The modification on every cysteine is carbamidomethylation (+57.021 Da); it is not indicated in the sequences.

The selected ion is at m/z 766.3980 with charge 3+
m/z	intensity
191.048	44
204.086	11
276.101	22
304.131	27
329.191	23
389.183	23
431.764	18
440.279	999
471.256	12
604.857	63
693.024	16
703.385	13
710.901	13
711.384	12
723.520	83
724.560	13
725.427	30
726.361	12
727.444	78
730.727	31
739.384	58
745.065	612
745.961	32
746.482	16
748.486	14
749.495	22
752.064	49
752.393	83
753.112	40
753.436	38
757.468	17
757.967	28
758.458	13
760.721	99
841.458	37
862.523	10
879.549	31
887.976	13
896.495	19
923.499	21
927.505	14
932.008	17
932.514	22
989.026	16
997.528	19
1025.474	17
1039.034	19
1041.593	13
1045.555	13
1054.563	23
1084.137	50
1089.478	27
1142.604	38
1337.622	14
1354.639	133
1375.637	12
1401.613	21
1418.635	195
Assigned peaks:
191.048 → b1
304.131 → b2
329.191 → y3
431.764 → y8-NH3 2+
440.279 → y8 2+
604.857 → y11 2+
710.901 → y13 2+
745.065 → precursor-CH4SO 3+
760.721 → precursor-NH3 3+
862.523 → y8-NH3
879.549 → y8
887.976 → y16-NH3 2+
896.495 → y16 2+
923.499 → y17-NH3 2+
932.008 → y17 2+
932.514 → y17 2+ M+1
997.528 → y18 2+
1025.474 → b9-CH4SO
1045.555 → y19-NH3 2+
1089.478 → b9
1354.639 → b12-CH4SO
1401.613 → b12-NH3
1418.635 → b12
Peptide: (+43.01)-M(+15.99)IMATNRPDTLDPALLRPGR
Conf.: probable, 90%
Chemical formula: C96H165N31O30S2; Calculated mass: 2296.1780 Da; Explained intensity: 71%; Cleavages seen: 8 of 19; Taxon: Homo sapiens; Precursor neutral mass: 2296.172 Da; Order not fixed by the main ion series: T5-R7, P8-D9, T10-D12, P13-R17, P18-R20

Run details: Origin (species): Homo sapiens. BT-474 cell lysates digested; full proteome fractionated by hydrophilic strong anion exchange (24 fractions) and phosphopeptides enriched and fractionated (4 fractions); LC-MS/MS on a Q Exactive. Conditions of this sample: strain: BT-474; material: cultured breast cancer cells; extract: full proteome, hydrophilic strong anion exchange fractionation; fraction: 1. For digestion, trypsin was used. Fragmentation: HCD.